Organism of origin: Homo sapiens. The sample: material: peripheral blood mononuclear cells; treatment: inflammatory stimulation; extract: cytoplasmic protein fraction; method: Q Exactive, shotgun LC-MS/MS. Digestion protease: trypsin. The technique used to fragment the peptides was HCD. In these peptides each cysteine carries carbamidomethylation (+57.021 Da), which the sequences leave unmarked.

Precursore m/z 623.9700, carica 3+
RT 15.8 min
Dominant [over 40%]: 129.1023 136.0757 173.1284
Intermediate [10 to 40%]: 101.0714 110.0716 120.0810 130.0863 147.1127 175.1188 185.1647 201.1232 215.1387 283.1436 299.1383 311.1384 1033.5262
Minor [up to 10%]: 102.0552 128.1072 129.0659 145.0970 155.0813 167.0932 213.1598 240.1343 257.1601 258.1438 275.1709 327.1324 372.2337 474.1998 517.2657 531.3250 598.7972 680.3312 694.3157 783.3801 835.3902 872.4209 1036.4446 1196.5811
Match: TVFYYYGSDKDKQQK [confident, 99%]
Elemental formula: C86H124N20O27 | Error: -3.4 ppm | Share of listed intensity explained: 74% | Bond coverage: 7 of 14 | Protein's organism: Homo sapiens | Precursor neutral mass: 1868.888 Da | Residues whose order the peaks leave open: T1-V2, F3-Y4, G7-D11, K12-Q13
Identified fragments:
| m/z | ion |
|---|---|
| 101.0714 | immonium Q |
| 120.0810 | immonium F |
| 129.1023 | y1-H2O |
| 130.0863 | y1-NH3 |
| 136.0757 | immonium Y |
| 147.1127 | y1 |
| 173.1284 | a2 |
| 201.1232 | b2 |
| 257.1601 | y2-H2O |
| 258.1438 | y2-NH3 |
| 275.1709 | y2 |
| 283.1436 | int FY-CO |
| 299.1383 | int YY-CO |
| 311.1384 | int FY |
| 327.1324 | int YY |
| 474.1998 | int FYY |
| 517.2657 | y9++ |
| 531.3250 | y4 |
| 598.7972 | y10++ |
| 680.3312 | y11++ |
| 835.3902 | y13++ |
| 1033.5262 | y9 |
| 1196.5811 | y10 |